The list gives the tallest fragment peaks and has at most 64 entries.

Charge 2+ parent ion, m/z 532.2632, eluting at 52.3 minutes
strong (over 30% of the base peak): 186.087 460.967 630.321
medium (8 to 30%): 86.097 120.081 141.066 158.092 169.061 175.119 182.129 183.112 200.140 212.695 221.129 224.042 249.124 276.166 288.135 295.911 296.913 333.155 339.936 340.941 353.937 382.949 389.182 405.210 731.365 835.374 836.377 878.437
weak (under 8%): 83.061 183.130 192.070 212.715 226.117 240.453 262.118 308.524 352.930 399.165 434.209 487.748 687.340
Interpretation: ANFTPQETR
Confidence: firm
Modifications: none | Chemical formula: C45H70N14O16 | Calculated mass: 1062.5094 Da | Precursor mass error: +2.3 ppm | Matched intensity: 52% | Bonds covered: 6 of 8 | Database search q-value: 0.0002 | From protein: Breast carcinoma-amplified sequence 1 homolog (Bcas1, Q80YN3) | Protein positions: 372-380 | Order taken from the database: A1-N2, P5-Q6
Marked peaks: {"120.081": "imm F", "158.092": "a2", "169.061": "b2-NH3", "175.119": "y1", "186.087": "b2", "221.129": "internal FT-CO", "226.117": "internal PQ", "249.124": "internal FT", "262.118": "internal NF", "276.166": "y2", "333.155": "b3", "405.210": "y3", "630.321": "y5", "731.365": "y6", "878.437": "y7"}

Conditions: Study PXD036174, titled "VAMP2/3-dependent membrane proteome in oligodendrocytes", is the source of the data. The analysed material came from Mus musculus. Proteolysis: trypsin. The measurements were made on Q Exactive HF.